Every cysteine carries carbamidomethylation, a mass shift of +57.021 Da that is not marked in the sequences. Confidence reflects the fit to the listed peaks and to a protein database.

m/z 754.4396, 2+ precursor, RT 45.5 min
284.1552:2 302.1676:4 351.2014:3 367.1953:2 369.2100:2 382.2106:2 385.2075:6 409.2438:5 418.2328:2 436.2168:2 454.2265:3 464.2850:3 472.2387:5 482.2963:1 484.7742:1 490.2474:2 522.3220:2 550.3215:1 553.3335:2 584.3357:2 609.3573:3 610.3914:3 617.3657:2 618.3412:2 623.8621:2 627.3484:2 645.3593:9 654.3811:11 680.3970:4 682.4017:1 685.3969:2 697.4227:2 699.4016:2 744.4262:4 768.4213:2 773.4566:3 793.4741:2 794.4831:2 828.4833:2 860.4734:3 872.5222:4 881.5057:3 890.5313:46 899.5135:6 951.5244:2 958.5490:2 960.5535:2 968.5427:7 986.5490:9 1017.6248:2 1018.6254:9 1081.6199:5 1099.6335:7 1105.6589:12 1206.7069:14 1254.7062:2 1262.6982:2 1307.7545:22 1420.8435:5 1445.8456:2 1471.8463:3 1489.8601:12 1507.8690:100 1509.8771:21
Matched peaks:
1507.8690	precursor
890.5313	y8
1307.7545	y12
1206.7069	y11
1105.6589	y10
654.3811	y12++
645.3593	internal PLASIY
986.5490	b10
1018.6254	y9
968.5427	b10-H2O
1099.6335	b11
385.2075	b4-H2O
899.5135	b9
1420.8435	y13
1081.6199	b11-H2O
409.2438	y3
472.2387	b5-H2O
680.3970	y6
302.1676	b3
872.5222	y8-H2O
609.3573	y5
881.5057	b9-H2O
618.3412	b6
1262.6982	b12
958.5490	a10
828.4833	b8
553.3335	y10++
369.2100	internal PLAS
522.3220	y4
490.2474	b5
793.4741	y7
482.2963	internal PLASI
550.3215	b11++
484.7742	b10-H2O++
Call: SLTTSKPLASIYVK (almost certain, 99%)
Modified residues: none | Elemental formula: C69H118N16O21 | Theoretical neutral mass: 1506.8657 Da | Error: -0.7 ppm | Observed mass: 1506.865 Da | Order taken from the database: V13-K14

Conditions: Protein cleavage by trypsin. Spectrometer: timsTOF Pro.